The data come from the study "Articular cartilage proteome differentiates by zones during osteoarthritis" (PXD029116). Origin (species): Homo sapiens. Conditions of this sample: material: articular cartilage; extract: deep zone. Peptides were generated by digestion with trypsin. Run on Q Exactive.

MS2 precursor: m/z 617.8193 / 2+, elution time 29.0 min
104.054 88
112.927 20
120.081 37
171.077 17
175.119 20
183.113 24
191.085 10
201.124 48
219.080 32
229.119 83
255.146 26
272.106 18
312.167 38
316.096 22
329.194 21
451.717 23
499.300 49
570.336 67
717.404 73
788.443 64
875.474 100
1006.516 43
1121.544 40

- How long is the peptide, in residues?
  It contains 12 residues.

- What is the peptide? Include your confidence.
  {"IDMSAFAGLGPR": 0.99}

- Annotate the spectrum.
  immonium M 104.054 | immonium F 120.081 | y1 175.119 | int(MS-CO) 191.085 | a2 201.124 | int(MS) 219.080 | b2 229.119 | y2-NH3 255.146 | y3-NH3 312.167 | y3 329.194 | y5 499.300 | y6 570.336 | y7 717.404 | y8 788.443 | y9 875.474 | y10 1006.516 | y11 1121.544